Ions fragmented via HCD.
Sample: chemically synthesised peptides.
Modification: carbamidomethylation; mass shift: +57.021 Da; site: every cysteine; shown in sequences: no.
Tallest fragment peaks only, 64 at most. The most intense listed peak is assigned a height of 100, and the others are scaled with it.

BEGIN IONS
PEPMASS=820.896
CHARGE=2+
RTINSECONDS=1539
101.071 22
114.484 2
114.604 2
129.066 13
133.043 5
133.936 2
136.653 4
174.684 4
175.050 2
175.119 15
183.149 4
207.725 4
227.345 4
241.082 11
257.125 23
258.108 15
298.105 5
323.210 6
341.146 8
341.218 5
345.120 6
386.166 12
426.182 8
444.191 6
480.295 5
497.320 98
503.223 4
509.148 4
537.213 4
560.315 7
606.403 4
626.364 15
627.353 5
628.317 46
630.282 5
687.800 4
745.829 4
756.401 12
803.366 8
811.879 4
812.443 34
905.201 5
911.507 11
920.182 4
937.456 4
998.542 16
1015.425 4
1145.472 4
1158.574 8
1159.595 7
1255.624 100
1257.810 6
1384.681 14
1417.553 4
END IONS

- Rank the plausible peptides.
  GAQEPCSVWEPPKR
Probability correct: 0.99
Runners-up: none close

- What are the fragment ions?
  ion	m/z
y10+	1255.624
y4+	497.320
y10++	628.317
y6+	812.443
b3+	257.125
a2+	101.071
y8+	998.542
y1+	175.119
y5+	626.364
internal QE	258.108
b2+	129.066
b4+	386.166
y7+	911.507
y9+	1158.574
internal PPK	323.210
internal PCSV	444.191
immonium C(cam)	133.043
y4-NH3+	480.295
b9+	1015.425

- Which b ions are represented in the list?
  b2, b3, b4 and b9.

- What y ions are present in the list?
  y1, y4, y5, y6, y7, y8, y9 and y10.

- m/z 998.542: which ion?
  The ion y8+ accounts for m/z 998.542: the last 8 residues (SVWEPPKR), charge 1+.